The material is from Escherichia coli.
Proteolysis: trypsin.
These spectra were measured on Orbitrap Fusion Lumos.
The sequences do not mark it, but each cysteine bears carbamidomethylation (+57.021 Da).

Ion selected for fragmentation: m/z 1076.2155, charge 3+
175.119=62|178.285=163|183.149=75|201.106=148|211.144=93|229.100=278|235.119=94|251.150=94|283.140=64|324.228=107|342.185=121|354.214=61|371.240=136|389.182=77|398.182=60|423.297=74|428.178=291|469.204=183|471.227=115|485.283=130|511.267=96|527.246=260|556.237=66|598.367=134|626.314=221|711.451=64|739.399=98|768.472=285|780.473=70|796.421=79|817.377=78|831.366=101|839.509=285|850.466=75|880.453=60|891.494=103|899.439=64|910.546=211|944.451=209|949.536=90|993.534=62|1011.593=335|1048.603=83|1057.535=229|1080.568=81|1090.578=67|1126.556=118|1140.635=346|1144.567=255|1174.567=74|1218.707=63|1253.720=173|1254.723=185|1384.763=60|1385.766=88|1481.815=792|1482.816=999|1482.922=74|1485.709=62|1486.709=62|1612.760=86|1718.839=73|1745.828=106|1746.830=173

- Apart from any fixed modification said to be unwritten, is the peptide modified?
  Negative.

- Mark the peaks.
  y1 = 175.119 | internal LPM = 342.185 | y3-NH3 = 354.214 | y3 = 371.240 | internal PYQ = 389.182 | b3 = 398.182 | internal PMIE = 471.227 | y4 = 485.283 | b4 = 511.267 | y5 = 598.367 | y6 = 711.451 | y7 = 768.472 | y8 = 839.509 | b7 = 899.439 | y9 = 910.546 | y10 = 1011.593 | y11 = 1140.635 | b9 = 1174.567 | y12 = 1253.720 | y12 M+1 = 1254.723 | y13 = 1384.763 | y13 M+1 = 1385.766 | y14 = 1481.815 | y14 M+1 = 1482.816 | b15 = 1745.828 | b15 M+1 = 1746.830

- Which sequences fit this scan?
  YPHLPYQFQASENGLPMIETAAGLLNPVR (confidence 0.99)

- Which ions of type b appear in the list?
  b3, b4, b7, b9 and b15.

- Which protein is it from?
  Chaperone protein HscA (hscA, P0A6Z2), residues 100 to 128.

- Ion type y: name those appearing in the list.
  y1, y3, y4, y5, y6, y7, y8, y9, y10, y11, y12, y13 and y14.

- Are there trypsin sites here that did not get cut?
  Zero.